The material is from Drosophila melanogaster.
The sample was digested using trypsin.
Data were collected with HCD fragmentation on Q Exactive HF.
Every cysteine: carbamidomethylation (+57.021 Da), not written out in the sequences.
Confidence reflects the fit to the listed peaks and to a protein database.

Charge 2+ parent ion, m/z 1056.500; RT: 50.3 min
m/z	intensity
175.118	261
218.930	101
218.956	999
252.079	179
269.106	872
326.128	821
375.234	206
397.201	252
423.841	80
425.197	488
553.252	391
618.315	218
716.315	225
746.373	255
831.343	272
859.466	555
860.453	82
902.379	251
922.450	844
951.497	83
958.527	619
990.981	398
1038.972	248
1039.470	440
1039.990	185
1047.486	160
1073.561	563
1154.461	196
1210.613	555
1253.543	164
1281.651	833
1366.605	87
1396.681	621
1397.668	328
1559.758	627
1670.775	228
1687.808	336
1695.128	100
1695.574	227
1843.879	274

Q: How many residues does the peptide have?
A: A total of 18 residues.

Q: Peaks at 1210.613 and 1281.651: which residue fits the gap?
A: The peaks are 71.038 apart, matching alanine (A) with residue mass 71.037.

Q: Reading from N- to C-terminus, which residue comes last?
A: Arginine (R)

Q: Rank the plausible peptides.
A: MHGVQYDAHDVLQNESLR
ID confidence: high

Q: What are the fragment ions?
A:
ion	m/z
y1	175.118
b2	269.106
b3	326.128
y3	375.234
a4	397.201
b4	425.197
b5	553.252
y5	618.315
b6	716.315
y6	746.373
b7	831.343
y7	859.466
b8	902.379
y16++	922.450
y8	958.527
y17++	990.981
parent-H2O++	1047.486
y9	1073.561
b10	1154.461
y10	1210.613
b11	1253.543
y11	1281.651
b12	1366.605
y12	1396.681
y13	1559.758
y14-NH3	1670.775
y14	1687.808
y16	1843.879

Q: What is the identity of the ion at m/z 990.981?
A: m/z 990.981 is due to y17++, that is, the last 17 residues (HGVQYDAHDVLQNESLR), charge 2+.

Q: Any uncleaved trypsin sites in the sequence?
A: The peptide contains none.

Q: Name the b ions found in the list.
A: b2, b3, b4, b5, b6, b7, b8, b10, b11 and b12.